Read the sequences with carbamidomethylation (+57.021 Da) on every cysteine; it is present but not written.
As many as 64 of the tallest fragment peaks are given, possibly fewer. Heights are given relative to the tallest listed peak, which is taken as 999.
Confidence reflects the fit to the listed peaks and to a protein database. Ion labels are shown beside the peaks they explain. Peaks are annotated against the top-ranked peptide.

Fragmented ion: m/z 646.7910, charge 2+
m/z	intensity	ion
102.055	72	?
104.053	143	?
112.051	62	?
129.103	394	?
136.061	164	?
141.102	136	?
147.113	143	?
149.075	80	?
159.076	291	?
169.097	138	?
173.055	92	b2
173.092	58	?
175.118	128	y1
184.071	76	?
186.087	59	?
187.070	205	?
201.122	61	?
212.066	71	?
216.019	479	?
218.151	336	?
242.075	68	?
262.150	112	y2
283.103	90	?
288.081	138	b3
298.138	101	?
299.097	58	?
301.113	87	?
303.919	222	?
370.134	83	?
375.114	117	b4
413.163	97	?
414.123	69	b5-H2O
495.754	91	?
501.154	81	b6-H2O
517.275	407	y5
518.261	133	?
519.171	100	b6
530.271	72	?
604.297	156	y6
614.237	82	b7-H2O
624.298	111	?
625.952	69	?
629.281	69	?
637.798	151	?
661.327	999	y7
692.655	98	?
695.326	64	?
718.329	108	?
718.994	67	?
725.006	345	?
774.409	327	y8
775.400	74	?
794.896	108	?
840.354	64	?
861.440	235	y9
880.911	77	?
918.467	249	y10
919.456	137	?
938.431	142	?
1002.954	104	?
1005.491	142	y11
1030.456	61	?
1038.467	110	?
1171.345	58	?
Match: DGDSGSLGSPSASR
Reliability: almost certain, 99%
PTMs: none
Chemical formula: C49H81N17O24
Precursor mass error: +2.6 ppm
Backbone bonds with an ion: 10 of 13
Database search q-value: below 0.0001
From protein: Sphingomyelin phosphodiesterase 3 (Smpd3, Q9JJY3)
Position in protein: 284-297
Neutral mass: 1291.567 Da
Stretches of unproven order: D1-G2, P10-A12

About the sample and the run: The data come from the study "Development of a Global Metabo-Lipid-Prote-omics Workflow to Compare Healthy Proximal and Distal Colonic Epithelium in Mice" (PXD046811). In terms of species, the sample is from Mus musculus. Sample details: genotype: wild type; health: healthy. The sample was digested using trypsin. Acquisition: HCD on Q Exactive HF-X.